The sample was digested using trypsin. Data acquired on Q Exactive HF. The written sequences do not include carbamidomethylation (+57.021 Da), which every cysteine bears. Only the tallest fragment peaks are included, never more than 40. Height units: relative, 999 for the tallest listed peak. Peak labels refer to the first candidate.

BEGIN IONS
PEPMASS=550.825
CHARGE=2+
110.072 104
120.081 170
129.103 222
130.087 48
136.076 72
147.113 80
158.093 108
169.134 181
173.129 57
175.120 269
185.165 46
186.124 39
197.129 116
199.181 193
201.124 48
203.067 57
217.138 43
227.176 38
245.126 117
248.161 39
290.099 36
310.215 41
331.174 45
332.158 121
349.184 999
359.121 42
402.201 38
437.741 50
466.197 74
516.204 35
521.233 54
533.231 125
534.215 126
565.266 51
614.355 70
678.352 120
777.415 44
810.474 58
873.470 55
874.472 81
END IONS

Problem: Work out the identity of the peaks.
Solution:
147.113  y1 +K
466.197  y4 +N[+0.9840]GM[+15.9949]
565.266  y5 +V
678.352  y6 +L
777.415  y7 +V
874.472  y8 +P
437.741  y8^2+
227.176  b2 +LI
129.103  y1-18
130.087  y1-17
402.201  y4-64
614.355  y6-64
810.474  y8-64
199.181  a2

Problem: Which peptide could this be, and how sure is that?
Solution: LIPVLVN[+0.9840]GM[+15.9949]K
Confidence in the match: 0.95
Close rivals: none in contention

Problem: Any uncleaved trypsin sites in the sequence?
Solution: No.

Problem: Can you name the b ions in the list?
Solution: b2.